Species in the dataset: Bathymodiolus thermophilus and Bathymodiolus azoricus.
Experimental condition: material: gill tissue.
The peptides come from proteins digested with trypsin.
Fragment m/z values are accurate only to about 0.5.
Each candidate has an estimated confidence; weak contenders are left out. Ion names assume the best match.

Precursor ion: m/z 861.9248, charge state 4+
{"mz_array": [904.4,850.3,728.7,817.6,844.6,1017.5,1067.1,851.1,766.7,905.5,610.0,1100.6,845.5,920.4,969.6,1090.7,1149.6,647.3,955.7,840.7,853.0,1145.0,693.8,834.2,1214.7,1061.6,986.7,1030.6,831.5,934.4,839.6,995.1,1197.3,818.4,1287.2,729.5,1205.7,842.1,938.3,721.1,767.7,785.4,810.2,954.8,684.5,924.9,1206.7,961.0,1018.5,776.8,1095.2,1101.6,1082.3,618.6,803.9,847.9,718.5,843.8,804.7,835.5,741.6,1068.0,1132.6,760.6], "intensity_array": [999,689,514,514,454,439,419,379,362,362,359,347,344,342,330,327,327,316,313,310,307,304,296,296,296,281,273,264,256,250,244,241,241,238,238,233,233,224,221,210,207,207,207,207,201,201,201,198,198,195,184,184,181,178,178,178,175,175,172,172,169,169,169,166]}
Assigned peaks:
- y8, 817.6
- y8 iso1, 818.4
- y9, 904.4
- y9 iso1, 905.5
- y19(2+), 995.1
- y10, 1017.5
- y10 iso1, 1018.5
- y20(2+), 1030.6
- b24(2+), 1214.7
Ranking:
1. DLAGNGVVESSNNQAIDTM(ox)APTLIISDDNVGAVK (prob. 60%)
Measured neutral mass: 3443.670 Da